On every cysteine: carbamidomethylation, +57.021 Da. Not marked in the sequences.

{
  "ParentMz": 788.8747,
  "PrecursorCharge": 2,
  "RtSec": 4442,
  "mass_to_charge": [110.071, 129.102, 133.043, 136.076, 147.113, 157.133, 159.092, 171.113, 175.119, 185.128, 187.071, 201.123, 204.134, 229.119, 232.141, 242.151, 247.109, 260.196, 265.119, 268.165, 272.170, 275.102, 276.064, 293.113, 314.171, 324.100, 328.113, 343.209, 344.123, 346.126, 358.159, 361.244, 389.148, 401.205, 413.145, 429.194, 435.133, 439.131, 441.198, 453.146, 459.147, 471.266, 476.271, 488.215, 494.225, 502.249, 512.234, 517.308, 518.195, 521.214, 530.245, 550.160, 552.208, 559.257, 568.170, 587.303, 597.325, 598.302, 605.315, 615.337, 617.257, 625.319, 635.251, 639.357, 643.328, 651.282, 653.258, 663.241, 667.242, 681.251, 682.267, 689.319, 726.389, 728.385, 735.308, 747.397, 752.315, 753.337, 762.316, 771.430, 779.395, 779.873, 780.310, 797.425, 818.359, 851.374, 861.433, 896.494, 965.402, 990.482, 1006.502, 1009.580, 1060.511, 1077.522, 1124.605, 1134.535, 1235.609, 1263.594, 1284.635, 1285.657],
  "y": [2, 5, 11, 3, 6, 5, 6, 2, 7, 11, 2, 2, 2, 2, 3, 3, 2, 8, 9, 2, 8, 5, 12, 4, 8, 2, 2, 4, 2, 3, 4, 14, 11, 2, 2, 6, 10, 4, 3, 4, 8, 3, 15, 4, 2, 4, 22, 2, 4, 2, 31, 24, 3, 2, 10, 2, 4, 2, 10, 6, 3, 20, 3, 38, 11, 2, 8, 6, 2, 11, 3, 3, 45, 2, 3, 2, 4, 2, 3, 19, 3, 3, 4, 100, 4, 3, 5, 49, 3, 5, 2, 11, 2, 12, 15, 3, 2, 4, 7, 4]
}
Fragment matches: 797.425 y9, 896.494 y10, 726.389 y8, 639.357 y7, 550.160 b4-H2O, 1124.605 y12, 276.064 internal-CD, 133.043 immonium C(cam), 681.251 b5, 1009.580 y11, 389.148 internal-CDL, 435.133 b3-H2O, 568.170 b4, 265.119 a2, 653.258 a5, 272.170 y2, 175.119 y1, 1284.635 y13, 663.241 b5-H2O, 275.102 b2-H2O, 439.131 internal-YCD, 488.215 internal-CDLV, 453.146 b3, 293.113 b2, 343.209 y3, 552.208 internal-YCDL, 471.266 y5, 779.873 precursor-H2O++, 136.076 immonium Y, 762.316 b6-H2O, 324.100 internal-YC, 229.119 internal-DL, 171.113 internal-VA, 201.123 internal-DL-CO
Rank 1: EYCDLVASPAGAAPR
Confidence: almost certain, 99%
PTMs: only the fixed ones
Molecular formula: C67H105N19O23S
Error: -0.2 ppm
Explained intensity: 56%
Backbone bonds with an ion: 11 of 14
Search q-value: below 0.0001
Observed mass: 1575.735 Da
Order not fixed by the main ion series: E1-Y2, P9-A10, G11-A12

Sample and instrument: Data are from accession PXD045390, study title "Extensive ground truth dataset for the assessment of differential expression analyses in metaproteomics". Proteins were proteolysed with trypsin. Spectra were recorded on Orbitrap Exploris 480 using HCD fragmentation.